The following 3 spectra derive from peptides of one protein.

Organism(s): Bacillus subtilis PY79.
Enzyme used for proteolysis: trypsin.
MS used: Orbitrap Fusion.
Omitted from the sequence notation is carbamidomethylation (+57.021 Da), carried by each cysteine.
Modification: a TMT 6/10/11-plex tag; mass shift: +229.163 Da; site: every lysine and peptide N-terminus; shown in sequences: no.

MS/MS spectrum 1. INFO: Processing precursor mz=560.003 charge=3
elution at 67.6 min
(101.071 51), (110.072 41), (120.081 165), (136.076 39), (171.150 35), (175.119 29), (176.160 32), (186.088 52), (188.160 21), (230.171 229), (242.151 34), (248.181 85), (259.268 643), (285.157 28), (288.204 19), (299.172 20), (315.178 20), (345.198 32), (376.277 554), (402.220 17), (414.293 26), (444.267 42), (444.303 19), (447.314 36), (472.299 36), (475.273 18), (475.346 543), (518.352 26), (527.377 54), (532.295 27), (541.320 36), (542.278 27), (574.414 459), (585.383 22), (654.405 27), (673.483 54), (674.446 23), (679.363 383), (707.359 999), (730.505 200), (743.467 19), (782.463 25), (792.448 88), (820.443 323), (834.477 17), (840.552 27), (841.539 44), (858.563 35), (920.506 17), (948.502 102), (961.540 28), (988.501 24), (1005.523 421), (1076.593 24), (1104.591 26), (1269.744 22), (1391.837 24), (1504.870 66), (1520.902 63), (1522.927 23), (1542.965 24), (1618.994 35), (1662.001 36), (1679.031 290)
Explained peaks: {"Q immonium": 101.071, "F immonium": 120.081, "internal QG": 186.088, "intact tag": 230.171, "internal IQ": 242.151, "internal QGV": 285.157, "internal IQG": 299.172, "b1": 345.198, "y1": 376.277, "b2": 402.220, "a3": 475.273, "y2": 475.346, "b4-18": 542.278, "y3": 574.414, "y4": 673.483, "a5": 679.363, "b5": 707.359, "y5": 730.505, "a6": 792.448, "b6": 820.443, "y6-17": 841.539, "y6": 858.563, "a7": 920.506, "b7": 948.502, "b8-17": 988.501, "b8": 1005.523, "a9": 1076.593, "b9": 1104.591}
Peptide: DGTGFIQGVVVK
Estimated probability: 0.99

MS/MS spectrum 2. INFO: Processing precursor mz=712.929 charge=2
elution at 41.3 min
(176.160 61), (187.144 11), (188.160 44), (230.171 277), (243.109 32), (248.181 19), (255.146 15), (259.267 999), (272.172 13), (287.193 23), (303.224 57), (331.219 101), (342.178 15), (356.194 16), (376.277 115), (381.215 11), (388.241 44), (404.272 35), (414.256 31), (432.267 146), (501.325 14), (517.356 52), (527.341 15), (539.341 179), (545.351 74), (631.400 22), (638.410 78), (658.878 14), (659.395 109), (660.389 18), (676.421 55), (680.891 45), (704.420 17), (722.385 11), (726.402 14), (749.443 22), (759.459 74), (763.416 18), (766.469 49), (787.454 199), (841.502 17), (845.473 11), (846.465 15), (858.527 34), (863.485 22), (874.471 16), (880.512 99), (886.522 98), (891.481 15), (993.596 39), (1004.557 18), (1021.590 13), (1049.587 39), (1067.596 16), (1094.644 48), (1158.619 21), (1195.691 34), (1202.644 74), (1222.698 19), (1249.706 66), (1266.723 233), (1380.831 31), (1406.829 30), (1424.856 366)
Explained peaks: {"intact tag": 230.171, "a1": 303.224, "b1": 331.219, "internal NQV": 342.178, "internal INQ": 356.194, "y1": 376.277, "a2": 404.272, "b2-18": 414.256, "b2": 432.267, "a3": 517.356, "b3-18": 527.341, "y2": 539.341, "b3": 545.351, "a4": 631.400, "y3": 638.410, "b4": 659.395, "precursor-17^2": 704.420, "y4-17": 749.443, "a5": 759.459, "y4": 766.469, "b5": 787.454, "a6": 858.527, "y5-17": 863.485, "y5": 880.512, "b6": 886.522, "y6": 993.596, "a7": 1021.590, "b7": 1049.587, "y7": 1094.644, "precursor": 1424.856}
Peptide: TTINQVYK
Estimated probability: 0.99

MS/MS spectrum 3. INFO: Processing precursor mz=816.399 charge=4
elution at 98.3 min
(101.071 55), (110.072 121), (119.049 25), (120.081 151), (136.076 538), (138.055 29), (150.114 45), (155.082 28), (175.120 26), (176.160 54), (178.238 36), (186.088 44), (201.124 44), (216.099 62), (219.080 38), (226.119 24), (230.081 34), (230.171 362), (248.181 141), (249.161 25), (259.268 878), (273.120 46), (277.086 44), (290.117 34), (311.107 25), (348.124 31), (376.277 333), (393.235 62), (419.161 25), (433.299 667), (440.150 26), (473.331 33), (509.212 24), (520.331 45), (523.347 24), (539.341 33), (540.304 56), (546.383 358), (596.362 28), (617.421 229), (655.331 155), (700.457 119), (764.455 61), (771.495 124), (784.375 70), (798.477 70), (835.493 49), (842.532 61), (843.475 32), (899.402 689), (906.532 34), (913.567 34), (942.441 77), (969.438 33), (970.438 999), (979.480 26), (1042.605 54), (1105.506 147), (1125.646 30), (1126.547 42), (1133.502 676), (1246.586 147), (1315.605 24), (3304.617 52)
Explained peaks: {"Q immonium": 101.071, "F immonium": 120.081, "Y immonium": 136.076, "internal GQ": 186.088, "internal LS": 201.124, "internal SQ": 216.099, "internal AM[Oxidation]": 219.080, "intact tag": 230.171, "internal QSG": 273.120, "internal M[Oxidation]E": 277.086, "internal AAM[Oxidation]": 290.117, "internal YM[Oxidation]": 311.107, "internal M[Oxidation]EA": 348.124, "y1": 376.277, "b1": 393.235, "internal M[Oxidation]EAA": 419.161, "y2": 433.299, "internal YM[Oxidation]E": 440.150, "b2": 540.304, "y3": 546.383, "y4": 617.421, "b3": 655.331, "y5-64": 700.457, "y5": 764.455, "y6-64": 771.495, "b4": 784.375, "y6": 835.493, "y7-64": 842.532, "b5": 899.402, "y7": 906.532, "y8-64": 913.567, "a6": 942.441, "b6": 970.438, "a7": 1105.506, "b7": 1133.502, "b8": 1246.586, "b9-18": 1315.605}
Peptide: YFDEDAYLSQSGQLYM[Oxidation]EAAAM[Oxidation]ALGK
Estimated probability: 0.99

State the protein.
Asparagine--tRNA ligase (asnS, P39772).

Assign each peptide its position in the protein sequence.
TTINQVYK (3-10), DGTGFIQGVVVK (38-49), YFDEDAYLSQSGQLYMEAAAMALGK (173-197).

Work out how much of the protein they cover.
They account for 45 of the protein's 430 residues (10%).